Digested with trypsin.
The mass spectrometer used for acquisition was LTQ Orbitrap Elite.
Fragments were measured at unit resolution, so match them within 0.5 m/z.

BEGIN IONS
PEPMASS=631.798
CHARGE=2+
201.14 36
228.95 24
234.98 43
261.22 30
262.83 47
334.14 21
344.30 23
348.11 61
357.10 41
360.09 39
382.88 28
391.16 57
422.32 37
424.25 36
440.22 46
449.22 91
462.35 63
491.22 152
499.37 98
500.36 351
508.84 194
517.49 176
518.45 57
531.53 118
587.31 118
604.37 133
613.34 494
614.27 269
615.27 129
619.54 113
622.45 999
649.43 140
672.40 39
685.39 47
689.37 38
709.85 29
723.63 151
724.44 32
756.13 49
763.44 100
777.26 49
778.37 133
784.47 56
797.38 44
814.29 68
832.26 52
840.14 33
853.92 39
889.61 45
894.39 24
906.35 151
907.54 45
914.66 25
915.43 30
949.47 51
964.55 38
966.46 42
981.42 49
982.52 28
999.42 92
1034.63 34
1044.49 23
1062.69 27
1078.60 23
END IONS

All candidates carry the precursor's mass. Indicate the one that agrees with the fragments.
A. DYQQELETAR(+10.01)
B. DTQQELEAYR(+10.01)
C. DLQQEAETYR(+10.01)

C
Totals of matched b and y ions: 4 for A, 3 for B and 14 for C.

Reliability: almost certain, 99%
Fragment assignments:
y(2) +YR(+10.01) 348.11
y(3) +T 449.22
y(5) +AE 649.43
y(6) +E 778.37
y(7) +Q 906.35
b(3) +DLQ 357.10
b(6) +QEA 685.39
b(7) +E 814.29
b(8) +T 915.43
b(9) +Y 1078.60
y(8)-H2O++ 508.84
b(7)-NH3 797.38
a(2) 201.14
prec-H2O++ 622.45
y(7) M+1 907.54